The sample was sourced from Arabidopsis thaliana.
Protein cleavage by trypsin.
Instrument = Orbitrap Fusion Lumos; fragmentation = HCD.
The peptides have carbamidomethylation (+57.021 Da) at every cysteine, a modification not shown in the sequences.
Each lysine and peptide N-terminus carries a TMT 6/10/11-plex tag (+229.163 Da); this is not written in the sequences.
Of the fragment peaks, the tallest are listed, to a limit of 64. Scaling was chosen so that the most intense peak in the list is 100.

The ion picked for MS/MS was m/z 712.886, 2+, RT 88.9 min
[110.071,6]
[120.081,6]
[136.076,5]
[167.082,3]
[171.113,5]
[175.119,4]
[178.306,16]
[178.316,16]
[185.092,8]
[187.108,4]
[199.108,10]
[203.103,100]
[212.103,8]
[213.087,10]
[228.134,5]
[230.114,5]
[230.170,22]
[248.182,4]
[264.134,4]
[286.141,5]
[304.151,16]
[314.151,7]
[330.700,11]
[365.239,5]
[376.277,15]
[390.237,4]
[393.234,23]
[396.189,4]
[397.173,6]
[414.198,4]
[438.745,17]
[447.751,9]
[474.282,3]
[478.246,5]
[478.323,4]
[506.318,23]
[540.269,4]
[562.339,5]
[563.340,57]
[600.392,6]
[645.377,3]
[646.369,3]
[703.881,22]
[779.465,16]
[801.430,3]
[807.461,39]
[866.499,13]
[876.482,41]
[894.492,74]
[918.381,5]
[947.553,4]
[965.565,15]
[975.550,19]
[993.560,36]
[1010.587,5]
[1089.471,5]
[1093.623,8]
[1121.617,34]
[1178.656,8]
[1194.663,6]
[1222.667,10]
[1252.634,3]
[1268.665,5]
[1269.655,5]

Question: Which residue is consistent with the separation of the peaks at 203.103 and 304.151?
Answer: The difference is 101.048, which corresponds to threonine (T), residue mass 101.048.

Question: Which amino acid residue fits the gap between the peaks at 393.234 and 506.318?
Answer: The difference is 113.084, which corresponds to leucine or isoleucine (L/I), residue mass 113.084.

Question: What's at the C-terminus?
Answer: Residue: serine (S).

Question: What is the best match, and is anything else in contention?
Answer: YLGPFSVQTPS (0.99)

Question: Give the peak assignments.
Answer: 120.081 = immonium F | 136.076 = immonium Y | 171.113 = internal LG | 185.092 = y2-H2O | 187.108 = internal SV | 199.108 = internal TP | 203.103 = y2 | 212.103 = internal QT-H2O | 228.134 = internal VQ | 230.114 = internal QT | 230.170 = intact tag | 286.141 = y3-H2O | 304.151 = y3 | 365.239 = a1 | 393.234 = b1 | 414.198 = y4-H2O | 478.323 = a2 | 506.318 = b2 | 563.340 = b3 | 703.881 = parent-H2O(2+) | 779.465 = a5 | 807.461 = b5 | 866.499 = a6 | 876.482 = b6-H2O | 894.492 = b6 | 965.565 = a7 | 975.550 = b7-H2O | 993.560 = b7 | 1093.623 = a8 | 1121.617 = b8 | 1222.667 = b9